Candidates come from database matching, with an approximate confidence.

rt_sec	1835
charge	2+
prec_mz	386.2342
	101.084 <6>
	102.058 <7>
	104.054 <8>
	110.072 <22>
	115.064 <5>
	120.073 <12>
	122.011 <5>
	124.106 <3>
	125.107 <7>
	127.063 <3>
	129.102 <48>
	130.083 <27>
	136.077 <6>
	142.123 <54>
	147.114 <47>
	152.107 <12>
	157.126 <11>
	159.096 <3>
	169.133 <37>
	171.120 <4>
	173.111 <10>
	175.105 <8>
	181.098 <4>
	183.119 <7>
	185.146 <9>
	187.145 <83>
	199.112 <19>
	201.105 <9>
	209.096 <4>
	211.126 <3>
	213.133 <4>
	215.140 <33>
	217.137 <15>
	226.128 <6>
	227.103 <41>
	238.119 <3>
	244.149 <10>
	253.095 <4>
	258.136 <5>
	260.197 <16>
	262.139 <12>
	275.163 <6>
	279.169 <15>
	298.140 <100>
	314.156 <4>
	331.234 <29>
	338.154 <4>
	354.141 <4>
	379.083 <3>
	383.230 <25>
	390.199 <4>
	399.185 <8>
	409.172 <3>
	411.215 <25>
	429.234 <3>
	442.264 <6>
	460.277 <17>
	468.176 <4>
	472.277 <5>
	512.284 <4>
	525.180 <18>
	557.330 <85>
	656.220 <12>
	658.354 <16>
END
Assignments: y1 +K at 147.11; y2 +I at 260.20; y3 +A at 331.23; y4 +E at 460.28; y5 +P at 557.33; y5 2+ at 279.17; b2 +IT at 215.14; y1-H2O at 129.10; y4-H2O at 442.26; a2 at 187.15; int. PEA at 298.14; int. TPEA at 399.19
Candidate sequences:
- ITPEAIK: very likely, 95%
PTMs: none | Calculated monoisotopic mass: 770.4538 Da | Precursor error: +0.1 ppm | Intensity explained: 47% | Bond coverage: 5 of 6

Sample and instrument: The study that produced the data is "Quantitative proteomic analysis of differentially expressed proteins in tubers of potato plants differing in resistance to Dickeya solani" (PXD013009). The sample is from Solanum tuberosum. The peptides come from proteins digested with trypsin. Instrument | Q Exactive.